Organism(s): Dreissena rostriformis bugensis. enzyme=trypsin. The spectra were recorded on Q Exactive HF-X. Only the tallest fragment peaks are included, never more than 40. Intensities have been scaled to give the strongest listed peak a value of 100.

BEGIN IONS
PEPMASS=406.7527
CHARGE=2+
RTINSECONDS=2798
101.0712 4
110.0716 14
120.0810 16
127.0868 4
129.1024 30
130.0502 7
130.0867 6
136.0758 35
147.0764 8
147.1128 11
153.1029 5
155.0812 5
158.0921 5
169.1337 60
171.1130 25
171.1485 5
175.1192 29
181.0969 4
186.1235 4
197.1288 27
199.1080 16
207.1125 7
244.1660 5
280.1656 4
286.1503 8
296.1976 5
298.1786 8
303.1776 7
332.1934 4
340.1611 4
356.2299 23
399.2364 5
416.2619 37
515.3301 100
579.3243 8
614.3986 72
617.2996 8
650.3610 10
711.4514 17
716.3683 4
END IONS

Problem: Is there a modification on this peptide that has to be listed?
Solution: Nope.

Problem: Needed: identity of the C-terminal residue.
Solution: Arginine [R].

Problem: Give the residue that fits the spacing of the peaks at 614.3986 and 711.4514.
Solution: Peak-to-peak difference 97.0528; matches proline (P), residue mass 97.0528.

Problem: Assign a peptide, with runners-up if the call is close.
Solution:
1. TPVVLQR [0.99]

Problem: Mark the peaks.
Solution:
y1 175.12
y2 303.18
y3 416.26
y4 515.33
y5 614.40
y6 711.45
y6²⁺ 356.23
b2 199.11
b3 298.18
y1-NH3 158.09
y2-NH3 286.15
y3-NH3 399.24
b2-H2O 181.10
b3-H2O 280.17
a2 171.11
internal PV-CO 169.13
internal PV 197.13
internal PVV 296.20
immonium Q 101.07

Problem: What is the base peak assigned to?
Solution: The signal at m/z 515.3301 is annotated y4: the last 4 residues (VLQR), charge 1+.